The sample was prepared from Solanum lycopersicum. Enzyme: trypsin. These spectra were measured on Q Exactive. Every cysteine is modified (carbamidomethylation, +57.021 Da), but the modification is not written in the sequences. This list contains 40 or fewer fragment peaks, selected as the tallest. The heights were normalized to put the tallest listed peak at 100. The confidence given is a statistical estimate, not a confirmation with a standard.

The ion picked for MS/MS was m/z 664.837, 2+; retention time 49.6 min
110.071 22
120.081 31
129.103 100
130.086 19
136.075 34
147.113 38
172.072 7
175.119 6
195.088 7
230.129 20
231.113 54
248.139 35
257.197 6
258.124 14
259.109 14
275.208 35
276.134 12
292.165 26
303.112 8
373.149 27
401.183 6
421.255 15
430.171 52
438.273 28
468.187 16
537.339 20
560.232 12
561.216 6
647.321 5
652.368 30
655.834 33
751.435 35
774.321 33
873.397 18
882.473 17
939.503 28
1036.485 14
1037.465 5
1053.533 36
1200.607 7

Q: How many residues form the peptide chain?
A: 11 residues long.

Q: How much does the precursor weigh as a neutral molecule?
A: First m/z − 1.00728, then × 2: 1327.659 Da.

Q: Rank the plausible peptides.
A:
#1 QFNGMVDVYKK (secure, 99%)

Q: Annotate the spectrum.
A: imm F = 120.081 | y1-H2O+ = 129.103 | y1-NH3+ = 130.086 | imm Y = 136.075 | y1+ = 147.113 | NG internal = 172.072 | a2+ = 248.139 | y2-H2O+ = 257.197 | b2-H2O+ = 258.124 | b2-NH3+ = 259.109 | y2+ = 275.208 | b2+ = 276.134 | YK internal = 292.165 | NGM internal = 303.112 | b3-NH3+ = 373.149 | b4-NH3+ = 430.171 | y3+ = 438.273 | y4+ = 537.339 | b5-H2O+ = 560.232 | b5-NH3+ = 561.216 | y5+ = 652.368 | prec-H2O++ = 655.834 | y6+ = 751.435 | b7-H2O+ = 774.321 | b8-H2O+ = 873.397 | y7+ = 882.473 | y8+ = 939.503 | y9+ = 1053.533 | y10+ = 1200.607